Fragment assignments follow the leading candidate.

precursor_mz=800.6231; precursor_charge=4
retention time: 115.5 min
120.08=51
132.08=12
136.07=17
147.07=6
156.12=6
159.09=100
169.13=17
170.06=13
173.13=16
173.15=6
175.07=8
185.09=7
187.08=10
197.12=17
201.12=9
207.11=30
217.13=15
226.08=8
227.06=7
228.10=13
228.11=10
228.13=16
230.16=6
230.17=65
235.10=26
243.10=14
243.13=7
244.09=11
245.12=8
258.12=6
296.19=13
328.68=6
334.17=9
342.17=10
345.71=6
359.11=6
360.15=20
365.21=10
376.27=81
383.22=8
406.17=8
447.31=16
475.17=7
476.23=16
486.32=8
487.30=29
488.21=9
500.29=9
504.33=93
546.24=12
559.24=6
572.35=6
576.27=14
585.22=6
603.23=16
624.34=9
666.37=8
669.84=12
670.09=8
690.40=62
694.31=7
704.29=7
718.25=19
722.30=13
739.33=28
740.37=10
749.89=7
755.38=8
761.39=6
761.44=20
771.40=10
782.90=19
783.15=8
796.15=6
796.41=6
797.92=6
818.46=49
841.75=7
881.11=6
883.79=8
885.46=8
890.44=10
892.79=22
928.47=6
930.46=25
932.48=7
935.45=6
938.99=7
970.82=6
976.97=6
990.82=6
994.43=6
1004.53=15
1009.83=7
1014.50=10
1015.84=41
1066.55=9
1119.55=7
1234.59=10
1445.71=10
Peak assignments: 376.27 y1+ +K[+229.1629]; 504.33 y2+ +Q; 690.40 y3+ +W; 345.71 y3++; 761.44 y4+ +A; 818.46 y5+ +G; 1004.53 y6+ +W; 1119.55 y7+ +D; 1234.59 y8+ +D; 235.10 b2+ +SF; 334.17 b3+ +V; 576.27 b5+ +QN; 739.33 b6+ +Y; 935.45 b8+ +PV; 486.32 y2-H2O+; 487.30 y2-NH3+; 559.24 b5-NH3+; 722.30 b6-NH3+; 207.11 a2+; 169.13 internal PV-CO; 173.13 internal SI-CO; 197.12 internal PV; 201.12 internal SI; 217.13 internal PF-CO; 228.13 internal VQ; 243.10 internal QN; 243.13 internal IE; 244.09 internal DQ; 245.12 internal PF; 258.12 internal AW; 296.19 internal PVV; 342.17 internal VQN; 359.11 internal DQD; 360.15 internal DPF; 383.22 internal PVVS; 406.17 internal QNY; 475.17 internal DPFD; 488.21 internal PFDQ; 603.23 internal PFDQD; 718.25 internal PFDQDD; 120.08 immonium F; 136.07 immonium Y; 159.09 immonium W; 230.17 intact tag
Best candidate: SFVQNYPVVSIEDPFDQDDWGAWQK[+229.1629]
Estimated confidence: 99%
Modified residues: a TMT 6/10/11-plex tag on K25; Explained intensity: 65%; Bond coverage: 13 of 24; Protein: Alpha-enolase (Eno1, P17182); Species: Mus musculus; Stretches of unproven order: S1-F2, Q4-N5, P7-V8, V9-Q17

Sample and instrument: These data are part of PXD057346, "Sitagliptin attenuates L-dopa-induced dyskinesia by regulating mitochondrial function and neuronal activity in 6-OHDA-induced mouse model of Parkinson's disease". Species: Mus musculus. Sample conditions: run type: fraction series; material: striatum; mixed conditions: vehicle + L-dopa and sitagliptin + L-dopa; fraction: fraction 03. Proteolysis was carried out with trypsin. Precursors were fragmented using HCD; instrument: Orbitrap Exploris 240.